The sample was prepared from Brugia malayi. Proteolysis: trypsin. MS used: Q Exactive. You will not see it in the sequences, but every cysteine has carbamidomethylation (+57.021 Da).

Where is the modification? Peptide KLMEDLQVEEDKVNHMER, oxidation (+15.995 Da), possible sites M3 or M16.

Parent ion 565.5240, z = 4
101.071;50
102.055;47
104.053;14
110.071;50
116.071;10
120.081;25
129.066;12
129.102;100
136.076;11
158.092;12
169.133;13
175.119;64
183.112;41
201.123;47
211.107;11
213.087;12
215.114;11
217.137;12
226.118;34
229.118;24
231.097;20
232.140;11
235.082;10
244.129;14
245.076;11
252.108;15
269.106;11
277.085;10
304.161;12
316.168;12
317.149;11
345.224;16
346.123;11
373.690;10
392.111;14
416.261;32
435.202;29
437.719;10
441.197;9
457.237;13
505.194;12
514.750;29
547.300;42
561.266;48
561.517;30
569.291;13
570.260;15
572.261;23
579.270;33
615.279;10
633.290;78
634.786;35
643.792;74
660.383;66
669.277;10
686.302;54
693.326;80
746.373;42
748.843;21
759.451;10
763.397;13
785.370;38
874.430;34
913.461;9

The modification must be on M3, not on M16, to fit b5 at 633.290, y10++ at 643.792 and y11++ at 693.326. M3 is the modified position, so the peptide reads KLM(+15.99)EDLQVEEDKVNHMER.

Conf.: very strong, 99%
Annotation:
101.071  Imm-Q
102.055  Imm-E
104.053  Imm-M
110.071  Imm-H
158.092  y1-NH3
175.119  y1
201.123  internal-DL-CO
229.118  internal-DL
244.129  internal-DK
245.076  internal-ED
252.108  internal-NH
269.106  internal-HM
277.085  internal-M(+15.99)E
304.161  y2
317.149  b5++
373.690  b6++
392.111  internal-M(+15.99)ED
435.202  y3
437.719  b7++
457.237  y7++
505.194  internal-LM(+15.99)ED
514.750  y8++
561.266  parent-NH3++++
561.517  parent-NH3++++ 13C
569.291  b5-CH4SO
570.260  y9-H2O++
572.261  y4
579.270  y9++
615.279  b5-H2O
633.290  b5
634.786  y10-H2O++
643.792  y10++
669.277  y5-NH3
686.302  y5
693.326  y11++
746.373  b6
748.843  y12-NH3++
785.370  y6
874.430  b7
913.461  y7